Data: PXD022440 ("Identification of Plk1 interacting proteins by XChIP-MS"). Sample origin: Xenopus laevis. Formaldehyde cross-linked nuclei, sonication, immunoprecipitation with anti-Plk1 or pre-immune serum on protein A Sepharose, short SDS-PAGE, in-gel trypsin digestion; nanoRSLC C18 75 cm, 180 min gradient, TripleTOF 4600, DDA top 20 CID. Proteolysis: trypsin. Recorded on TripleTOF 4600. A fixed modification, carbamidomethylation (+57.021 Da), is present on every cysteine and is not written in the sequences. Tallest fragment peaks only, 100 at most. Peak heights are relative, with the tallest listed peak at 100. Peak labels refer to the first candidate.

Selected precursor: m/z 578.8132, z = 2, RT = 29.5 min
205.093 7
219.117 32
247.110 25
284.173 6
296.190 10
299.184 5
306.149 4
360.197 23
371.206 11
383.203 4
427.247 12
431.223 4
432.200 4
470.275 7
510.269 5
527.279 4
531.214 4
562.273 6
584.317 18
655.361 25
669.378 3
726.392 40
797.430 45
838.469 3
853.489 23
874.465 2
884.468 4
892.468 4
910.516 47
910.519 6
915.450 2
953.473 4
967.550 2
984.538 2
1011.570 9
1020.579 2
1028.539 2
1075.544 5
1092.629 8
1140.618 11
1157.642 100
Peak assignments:
284.173  y2
371.206  y3
470.275  y4
584.317  y6
655.361  y7
726.392  y8
797.430  y9
910.516  y10
247.110  b2
360.197  b3
510.269  y5-NH3
219.117  a2
Assignment: M[Oxidation]VLAAAGGVSHK
Probability correct: 0.99
Elemental formula: C49H85N15O15S | Precursor mass error: +4.2 ppm | Bonds covered: 8 of 11 | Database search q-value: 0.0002 | Observed mass: 1155.612 Da | Residues whose order the peaks leave open: M1-V2, H11-K12